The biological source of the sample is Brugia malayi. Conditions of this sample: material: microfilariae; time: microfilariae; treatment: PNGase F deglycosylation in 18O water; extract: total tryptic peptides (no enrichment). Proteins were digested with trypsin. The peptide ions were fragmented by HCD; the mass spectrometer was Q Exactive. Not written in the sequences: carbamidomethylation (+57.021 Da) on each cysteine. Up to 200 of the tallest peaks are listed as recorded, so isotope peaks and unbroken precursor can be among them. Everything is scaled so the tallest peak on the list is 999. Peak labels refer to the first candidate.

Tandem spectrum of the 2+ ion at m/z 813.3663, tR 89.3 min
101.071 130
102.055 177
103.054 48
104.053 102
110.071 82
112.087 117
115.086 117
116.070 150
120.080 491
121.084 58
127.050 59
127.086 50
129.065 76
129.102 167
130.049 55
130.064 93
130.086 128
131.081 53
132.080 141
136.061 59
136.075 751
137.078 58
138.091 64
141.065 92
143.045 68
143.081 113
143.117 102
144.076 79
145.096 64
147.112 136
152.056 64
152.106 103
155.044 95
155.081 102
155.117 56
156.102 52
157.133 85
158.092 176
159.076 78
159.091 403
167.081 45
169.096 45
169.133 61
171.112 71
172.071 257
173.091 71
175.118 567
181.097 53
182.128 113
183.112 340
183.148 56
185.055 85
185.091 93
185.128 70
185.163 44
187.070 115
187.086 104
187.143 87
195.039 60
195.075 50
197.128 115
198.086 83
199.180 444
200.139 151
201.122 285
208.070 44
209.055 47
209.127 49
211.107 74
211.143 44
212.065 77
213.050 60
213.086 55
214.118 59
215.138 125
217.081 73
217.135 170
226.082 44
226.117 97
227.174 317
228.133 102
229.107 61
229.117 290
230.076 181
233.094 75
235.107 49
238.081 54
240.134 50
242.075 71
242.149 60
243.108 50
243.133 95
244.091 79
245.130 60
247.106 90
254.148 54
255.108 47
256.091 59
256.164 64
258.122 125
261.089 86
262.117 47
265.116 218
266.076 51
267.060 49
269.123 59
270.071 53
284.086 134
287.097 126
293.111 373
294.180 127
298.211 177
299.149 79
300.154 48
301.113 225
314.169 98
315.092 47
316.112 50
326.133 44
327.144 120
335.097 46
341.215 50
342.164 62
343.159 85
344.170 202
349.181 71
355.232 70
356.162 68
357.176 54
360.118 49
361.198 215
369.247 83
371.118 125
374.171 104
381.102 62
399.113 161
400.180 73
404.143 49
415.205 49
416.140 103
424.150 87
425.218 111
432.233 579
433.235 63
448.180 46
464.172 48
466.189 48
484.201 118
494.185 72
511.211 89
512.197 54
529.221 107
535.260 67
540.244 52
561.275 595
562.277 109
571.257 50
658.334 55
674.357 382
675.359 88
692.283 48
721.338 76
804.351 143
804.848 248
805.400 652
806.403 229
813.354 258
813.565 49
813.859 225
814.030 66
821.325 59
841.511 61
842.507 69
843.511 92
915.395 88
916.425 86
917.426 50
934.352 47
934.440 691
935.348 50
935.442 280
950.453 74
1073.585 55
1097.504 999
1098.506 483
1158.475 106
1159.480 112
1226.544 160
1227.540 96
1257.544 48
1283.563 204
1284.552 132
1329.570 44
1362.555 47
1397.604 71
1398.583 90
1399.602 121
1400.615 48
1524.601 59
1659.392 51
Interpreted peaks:
E immonium 102.055
M immonium 104.053
R-NH3 immonium 112.087
Y immonium 136.075
Y immonium isotope 137.078
int NG-CO 144.076
y1-NH3+ 158.092
int GE-CO 159.076
W immonium 159.091
int NG 172.071
y1+ 175.118
int GE 187.070
a2+ 201.122
b2-H2O+ 211.107
int IE-CO 215.138
int MI-CO 217.135
b2+ 229.117
int DN 230.076
int EM-CO 233.094
int IE 243.133
int MI 245.130
int AW 258.122
int EM 261.089
int EY-CO 265.116
int DNG 287.097
int EY 293.111
int NGE 301.113
int IEA 314.169
b3-NH3+ 326.133
b3+ 343.159
y2-NH3+ 344.170
int EMI-H2O 356.162
y2+ 361.198
int EMI 374.171
b4+ 400.180
y3-NH3+ 415.205
int DNGE 416.140
int YEM 424.150
y3+ 432.233
y3+ isotope 433.235
int NGEY 464.172
b5-H2O+ 511.211
b5-NH3+ 512.197
b5+ 529.221
y8-H2O++ 540.244
y4+ 561.275
y4+ isotope 562.277
y5+ 674.357
y5+ isotope 675.359
b6+ 692.283
precursor-H2O++ 804.351
precursor-NH3++ 804.848
y6+ 805.400
y6+ isotope 806.403
b7+ 821.325
y7-H2O+ 916.425
y7-H2O+ isotope 917.426
b8-H2O+ 934.352
y7+ 934.440
b8-NH3+ 935.348
y7+ isotope 935.442
y8+ 1097.504
y8+ isotope 1098.506
y9+ 1226.544
y9+ isotope 1227.540
y10+ 1283.563
y11+ 1397.604
Best candidate: LDNGEYEMIEAWR
Chance of being right: 99%
Not ruled out: none found
Modified residues: none
Formula: C71H104N18O24S
Explained intensity: 53%
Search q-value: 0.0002
Protein's organism: Brugia malayi
Observed mass: 1624.718 Da
Order not shown by the fragments: L1-D2